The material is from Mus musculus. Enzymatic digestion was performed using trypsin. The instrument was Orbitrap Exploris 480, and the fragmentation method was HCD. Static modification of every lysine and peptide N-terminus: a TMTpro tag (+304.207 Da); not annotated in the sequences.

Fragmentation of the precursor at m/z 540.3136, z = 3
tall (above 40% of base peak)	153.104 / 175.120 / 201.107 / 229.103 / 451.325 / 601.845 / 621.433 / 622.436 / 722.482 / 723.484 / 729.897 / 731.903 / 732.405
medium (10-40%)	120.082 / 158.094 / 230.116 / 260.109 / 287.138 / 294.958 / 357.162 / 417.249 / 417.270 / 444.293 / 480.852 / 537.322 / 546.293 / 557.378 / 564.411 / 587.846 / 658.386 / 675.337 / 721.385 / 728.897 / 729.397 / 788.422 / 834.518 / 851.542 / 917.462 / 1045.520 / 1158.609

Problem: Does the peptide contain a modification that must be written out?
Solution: Negative.

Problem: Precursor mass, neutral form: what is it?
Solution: 1617.919 Da, where the mass equals 3 times (m/z − 1.00728).

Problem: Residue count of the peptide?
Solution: 10 residues long.

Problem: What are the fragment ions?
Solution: 175.12 y1 +R, 417.25 y3 +LE, 546.29 y4 +E, 675.34 y5 +E, 788.42 y6 +I, 917.46 y7 +E, 1045.52 y8 +Q, 1158.61 y9 +L, 537.32 b6²⁺, 601.85 b7²⁺ +E, 658.39 b8²⁺ +L, 158.09 y1-NH3, 287.14 y2-NH3, 557.38 b2-NH3

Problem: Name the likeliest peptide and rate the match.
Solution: RLQEIEELER [99%]

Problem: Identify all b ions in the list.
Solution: b6, b7 and b8.

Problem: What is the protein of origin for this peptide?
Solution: SRSF protein kinase 2 (Srpk2, O54781), residues 284 to 293.